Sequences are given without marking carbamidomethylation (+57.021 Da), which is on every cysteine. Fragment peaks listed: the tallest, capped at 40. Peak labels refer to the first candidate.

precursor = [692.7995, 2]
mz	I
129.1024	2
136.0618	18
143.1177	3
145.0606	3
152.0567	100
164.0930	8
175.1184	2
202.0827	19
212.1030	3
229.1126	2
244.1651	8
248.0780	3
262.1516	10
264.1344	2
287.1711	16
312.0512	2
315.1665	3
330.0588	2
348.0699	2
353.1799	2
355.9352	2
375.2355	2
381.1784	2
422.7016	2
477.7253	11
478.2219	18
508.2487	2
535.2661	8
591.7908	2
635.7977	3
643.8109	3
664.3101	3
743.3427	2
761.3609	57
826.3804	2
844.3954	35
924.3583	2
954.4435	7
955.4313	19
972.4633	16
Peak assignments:
175.1184 → y1
262.1516 → y2
375.2355 → y3
535.2661 → y4
664.3101 → y5
761.3609 → y6
145.0606 → b2
202.0827 → b3
315.1665 → b4
743.3427 → y6-H2O
844.3954 → y7-H3PO4
924.3583 → y7-H2O
422.7016 → y7-H3PO4²⁺
972.4633 → y8-H3PO4
287.1711 → a4
643.8109 → p-H3PO4²⁺
Top hit: SGGLQT(ph)PECLSR
Confidence: high, 99%
Other candidates: n/a
PTMs: phosphorylation on T6; Error: -0.7 ppm; Share of listed intensity explained: 45%; Bond coverage: 9 of 11; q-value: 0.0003; From protein: Forkhead box protein K1 (FOXK1, P85037); Residues: 431-442; Protein's organism: Homo sapiens; Observed mass: 1383.584 Da; Residues whose order the peaks leave open: S1-G2, Q5-T6

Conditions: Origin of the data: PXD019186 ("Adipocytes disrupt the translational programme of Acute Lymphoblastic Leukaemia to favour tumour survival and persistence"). The analysed material came from Homo sapiens. Nalm-6 cells isolated from co-culture, lysed in urea buffer, reduced, alkylated and trypsin digested; desalted on Oasis HLB, phosphopeptides enriched with TiO2; nanoLC (EASY-Spray C18) Q Exactive Plus, data-dependent top-15 HCD. Conditions of this sample: strain: Nalm-6; material: leukaemia cells isolated from co-culture; health: acute lymphoblastic leukaemia; medium: RPMI 1640 with 10% FBS; extract: phosphopeptides (TiO2 enrichment). Proteins were proteolysed with trypsin.